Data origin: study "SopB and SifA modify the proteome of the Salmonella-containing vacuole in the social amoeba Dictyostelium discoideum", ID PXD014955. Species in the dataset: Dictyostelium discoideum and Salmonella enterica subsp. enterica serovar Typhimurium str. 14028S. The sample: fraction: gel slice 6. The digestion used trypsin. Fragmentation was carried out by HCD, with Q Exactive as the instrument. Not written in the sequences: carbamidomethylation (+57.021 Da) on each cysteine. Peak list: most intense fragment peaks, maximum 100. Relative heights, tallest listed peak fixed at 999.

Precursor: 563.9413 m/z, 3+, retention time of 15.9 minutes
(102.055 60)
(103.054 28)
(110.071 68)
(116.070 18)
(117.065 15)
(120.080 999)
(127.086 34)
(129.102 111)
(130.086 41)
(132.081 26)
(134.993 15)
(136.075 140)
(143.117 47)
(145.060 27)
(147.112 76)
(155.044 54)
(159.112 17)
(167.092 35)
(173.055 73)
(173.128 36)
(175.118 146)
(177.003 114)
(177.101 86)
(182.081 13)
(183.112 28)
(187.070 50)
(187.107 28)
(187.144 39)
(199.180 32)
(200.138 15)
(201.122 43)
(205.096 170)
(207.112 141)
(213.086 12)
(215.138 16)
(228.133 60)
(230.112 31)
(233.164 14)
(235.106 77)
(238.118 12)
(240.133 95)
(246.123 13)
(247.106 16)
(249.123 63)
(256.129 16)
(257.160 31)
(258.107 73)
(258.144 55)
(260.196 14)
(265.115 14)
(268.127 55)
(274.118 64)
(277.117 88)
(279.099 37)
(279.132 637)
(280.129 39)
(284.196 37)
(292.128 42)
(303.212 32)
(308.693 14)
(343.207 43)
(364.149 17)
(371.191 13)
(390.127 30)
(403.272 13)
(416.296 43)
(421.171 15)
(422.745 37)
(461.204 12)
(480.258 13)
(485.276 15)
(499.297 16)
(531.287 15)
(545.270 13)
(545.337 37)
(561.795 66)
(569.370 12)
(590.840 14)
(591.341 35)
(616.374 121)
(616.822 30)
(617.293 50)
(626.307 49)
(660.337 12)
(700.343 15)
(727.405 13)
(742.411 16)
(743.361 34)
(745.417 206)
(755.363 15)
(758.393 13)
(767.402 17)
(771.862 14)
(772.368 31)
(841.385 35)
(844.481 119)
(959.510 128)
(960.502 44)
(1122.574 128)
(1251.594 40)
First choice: FGSFEYDVEAELKR
Estimated confidence: 0.99
Next best: none
Modified residues: none
Chemical formula: C77H112N18O25
Error: -1.5 ppm
Bond coverage: 12 of 13
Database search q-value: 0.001
Taxon: Dictyostelium discoideum
Annotation:
175.118: y1
303.212: y2
416.296: y3
545.337: y4
616.374: y5
308.693: y5++
745.417: y6
844.481: y7
422.745: y7++
959.510: y8
480.258: y8++
1122.574: y9
561.795: y9++
626.307: y10++
743.361: y12++
205.096: b2
292.128: b3
200.138: y3-NH3++
727.405: y6-H2O
274.118: b3-H2O
177.101: a2
117.065: internal GS-CO
145.060: internal GS
207.112: internal SF-CO
235.106: internal SF
249.123: internal FE-CO
277.117: internal FE
364.149: internal SFE
421.171: internal GSFE
102.055: immonium E
120.080: immonium F
136.075: immonium Y